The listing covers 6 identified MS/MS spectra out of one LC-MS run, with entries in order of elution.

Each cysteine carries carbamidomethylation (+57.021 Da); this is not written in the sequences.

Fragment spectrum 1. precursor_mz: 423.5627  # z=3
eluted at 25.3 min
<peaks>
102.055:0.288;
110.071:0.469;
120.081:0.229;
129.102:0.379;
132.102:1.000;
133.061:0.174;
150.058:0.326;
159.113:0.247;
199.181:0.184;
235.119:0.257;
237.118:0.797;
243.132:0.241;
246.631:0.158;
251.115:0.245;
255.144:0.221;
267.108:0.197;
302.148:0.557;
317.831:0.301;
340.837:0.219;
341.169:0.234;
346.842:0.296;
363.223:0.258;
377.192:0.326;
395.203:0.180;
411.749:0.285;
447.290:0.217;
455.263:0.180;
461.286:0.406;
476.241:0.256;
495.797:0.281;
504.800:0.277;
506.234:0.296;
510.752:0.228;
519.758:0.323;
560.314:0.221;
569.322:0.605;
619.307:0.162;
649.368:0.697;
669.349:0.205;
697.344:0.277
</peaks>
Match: KHEPQPPHSVL
Match confidence: almost certain, 99%
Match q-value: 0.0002 | Order not fixed by the main ion series: K1-E3
Peak identities:
ion	m/z
y1 +L	132.102
y4 +HSV	455.263
y6 +PP	649.368
b3 +KHE	395.203
b4++ +P	246.631
b8++	476.241
b9++ +S	519.758
b3-H2O	377.192
b5-NH3++	302.148
b9-H2O++	510.752
imm(E)	102.055
imm(H)	110.071

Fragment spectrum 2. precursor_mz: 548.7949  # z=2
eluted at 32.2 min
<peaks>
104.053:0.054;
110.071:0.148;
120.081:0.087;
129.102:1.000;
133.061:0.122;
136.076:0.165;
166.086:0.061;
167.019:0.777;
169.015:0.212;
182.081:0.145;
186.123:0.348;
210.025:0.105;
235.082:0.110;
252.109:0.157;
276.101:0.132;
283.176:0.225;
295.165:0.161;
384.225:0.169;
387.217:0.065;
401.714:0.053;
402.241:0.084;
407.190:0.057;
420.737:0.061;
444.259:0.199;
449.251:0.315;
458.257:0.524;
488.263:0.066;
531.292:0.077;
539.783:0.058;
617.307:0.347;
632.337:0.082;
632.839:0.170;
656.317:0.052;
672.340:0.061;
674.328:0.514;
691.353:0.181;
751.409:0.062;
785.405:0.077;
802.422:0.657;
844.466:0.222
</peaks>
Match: RMVTEGKIY
Match confidence: almost certain, 99%
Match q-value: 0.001 | Order not fixed by the main ion series: R1-V3
Peak identities:
ion	m/z
y1 +Y	182.081
y2 +I	295.165
b3 +RMV	387.217
b4 +T	488.263
b5 +E	617.307
b6 +G	674.328
b7 +K	802.422
b7++	401.714
b8++ +I	458.257
b6-H2O	656.317
b8-H2O++	449.251
precursor-H2O++	539.783
imm(M)	104.053
imm(Y)	136.076

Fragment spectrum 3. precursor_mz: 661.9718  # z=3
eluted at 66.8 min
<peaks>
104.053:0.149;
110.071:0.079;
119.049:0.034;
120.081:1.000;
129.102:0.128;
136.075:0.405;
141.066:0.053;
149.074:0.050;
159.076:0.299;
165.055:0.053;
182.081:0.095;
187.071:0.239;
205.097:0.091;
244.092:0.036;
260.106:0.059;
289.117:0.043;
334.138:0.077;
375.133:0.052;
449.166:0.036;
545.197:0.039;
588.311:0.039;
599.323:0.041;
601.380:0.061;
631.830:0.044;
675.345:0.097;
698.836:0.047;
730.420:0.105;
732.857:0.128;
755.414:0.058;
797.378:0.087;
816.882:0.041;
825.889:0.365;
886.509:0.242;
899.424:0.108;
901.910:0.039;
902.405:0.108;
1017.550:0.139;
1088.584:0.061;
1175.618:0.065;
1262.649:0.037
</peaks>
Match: DAFGEDSSSAMGVENRAKL
Match confidence: almost certain, 99%
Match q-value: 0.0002 | Order not fixed by the main ion series: D1-A2, G12-V13, N15-L19
Peak identities:
ion	m/z
y5	601.380
y6 +E	730.420
y8 +GV	886.509
y9 +M	1017.550
y10 +A	1088.584
y11 +S	1175.618
y11++	588.311
y12 +S	1262.649
y12++	631.830
y13++ +S	675.345
y14++ +D	732.857
y15++ +E	797.378
y16++ +G	825.889
y17++ +F	899.424
b2 +DA	187.071
b3 +F	334.138
y16-H2O++	816.882
a2	159.076
FG internal	205.097
EN internal	244.092
AMG internal	260.106
FGED internal	449.166
imm(M)	104.053
imm(F)	120.081

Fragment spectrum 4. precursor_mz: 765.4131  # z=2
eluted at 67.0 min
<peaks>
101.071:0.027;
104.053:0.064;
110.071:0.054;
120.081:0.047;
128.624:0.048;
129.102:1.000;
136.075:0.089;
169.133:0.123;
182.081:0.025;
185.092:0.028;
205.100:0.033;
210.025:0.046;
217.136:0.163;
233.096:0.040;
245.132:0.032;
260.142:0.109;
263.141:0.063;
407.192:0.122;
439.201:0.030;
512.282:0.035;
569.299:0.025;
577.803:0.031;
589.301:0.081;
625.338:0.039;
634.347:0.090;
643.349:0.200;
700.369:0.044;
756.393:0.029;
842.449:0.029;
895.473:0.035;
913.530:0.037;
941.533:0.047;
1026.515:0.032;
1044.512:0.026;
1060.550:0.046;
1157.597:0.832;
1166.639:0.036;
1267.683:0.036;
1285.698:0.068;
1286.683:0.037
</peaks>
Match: LMKPSERVPGATML
Match confidence: almost certain, 99%
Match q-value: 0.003 | Order not fixed by the main ion series: L1-M2, S5-R7, P9-A11, M13-L14
Peak identities:
ion	m/z
y2 +ML	263.141
y6	589.301
y10	1060.550
y11 +P	1157.597
y12 +K	1285.698
y12++	643.349
b2 +LM	245.132
b7	842.449
b8 +V	941.533
b11 +PGA	1166.639
b12 +T	1267.683
b12++	634.347
y13-NH3++	700.369
b12-H2O++	625.338
a2	217.136
a8	913.530
precursor-H2O++	756.393
PS internal	185.092
TM-CO internal	205.100
TM internal	233.096
MK internal	260.142
imm(M)	104.053

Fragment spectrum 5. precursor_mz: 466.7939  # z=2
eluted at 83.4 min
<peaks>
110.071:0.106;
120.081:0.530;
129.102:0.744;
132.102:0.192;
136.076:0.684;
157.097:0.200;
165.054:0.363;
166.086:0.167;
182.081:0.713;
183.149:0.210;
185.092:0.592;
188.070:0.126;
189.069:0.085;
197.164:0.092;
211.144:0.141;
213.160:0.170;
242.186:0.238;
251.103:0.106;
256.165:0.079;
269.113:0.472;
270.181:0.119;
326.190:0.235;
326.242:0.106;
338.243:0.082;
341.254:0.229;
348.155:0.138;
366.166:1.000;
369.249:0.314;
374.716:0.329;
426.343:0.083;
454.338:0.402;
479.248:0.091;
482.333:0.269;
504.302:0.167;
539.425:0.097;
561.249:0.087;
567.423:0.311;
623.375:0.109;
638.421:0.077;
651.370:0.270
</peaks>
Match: LKVLIPSY
Match confidence: almost certain, 99%
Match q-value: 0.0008 | Order not fixed by the main ion series: L1-K2
Peak identities:
ion	m/z
y1 +Y	182.081
y2 +S	269.113
y3 +P	366.166
y4 +I	479.248
b2 +LK	242.186
b3 +V	341.254
b4 +L	454.338
b5 +I	567.423
y2-H2O	251.103
y3-H2O	348.155
a4	426.343
a5	539.425
PS-CO internal	157.097
IP-CO internal	183.149
PS internal	185.092
IP internal	211.144
VL internal	213.160
VLI internal	326.242
imm(Y)	136.076

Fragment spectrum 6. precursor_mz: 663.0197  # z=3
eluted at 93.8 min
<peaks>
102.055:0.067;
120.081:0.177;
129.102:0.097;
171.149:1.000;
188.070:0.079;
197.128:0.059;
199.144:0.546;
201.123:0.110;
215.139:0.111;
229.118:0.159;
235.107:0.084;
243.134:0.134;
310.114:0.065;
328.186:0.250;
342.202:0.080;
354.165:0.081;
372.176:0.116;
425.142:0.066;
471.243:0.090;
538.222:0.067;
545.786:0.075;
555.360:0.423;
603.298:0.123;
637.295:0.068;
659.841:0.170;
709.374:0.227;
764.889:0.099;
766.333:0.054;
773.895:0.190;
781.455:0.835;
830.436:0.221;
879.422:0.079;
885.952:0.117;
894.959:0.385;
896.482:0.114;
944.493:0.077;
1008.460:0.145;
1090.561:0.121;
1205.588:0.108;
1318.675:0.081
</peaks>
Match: VVELEVLDGHDPEPGRLL
Match confidence: almost certain, 99%
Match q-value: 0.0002 | Order not fixed by the main ion series: G9-H10, P12-E13, P14-L18
Peak identities:
ion	m/z
y5	555.360
y7 +PE	781.455
y8 +D	896.482
y10 +GH	1090.561
y10++	545.786
y11 +D	1205.588
y11++	603.298
y12 +L	1318.675
y12++	659.841
y13++ +V	709.374
y14++ +E	773.895
y15++ +L	830.436
y16++ +E	894.959
y17++ +V	944.493
b2 +VV	199.144
b3 +E	328.186
y14-H2O++	764.889
y16-H2O++	885.952
a2	171.149
VE-CO internal	201.123
EL-CO internal	215.139
VE internal	229.118
EL internal	243.134
DGH internal	310.114
VEL internal	342.202
ELE-H2O internal	354.165
ELE internal	372.176
DGHD internal	425.142
VELE internal	471.243
imm(E)	102.055

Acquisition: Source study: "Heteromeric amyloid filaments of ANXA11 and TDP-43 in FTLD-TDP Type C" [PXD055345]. The sample was obtained from Homo sapiens. Sample conditions: material: prefrontal cortex, sarkosyl-insoluble filament extract; clinical group: FTLD-TDP type C; extract: sarkosyl-insoluble, chymotrypsin digest; fraction: 2. The peptides come from proteins digested with chymotrypsin. How were the spectra acquired? On Q Exactive Plus, using HCD.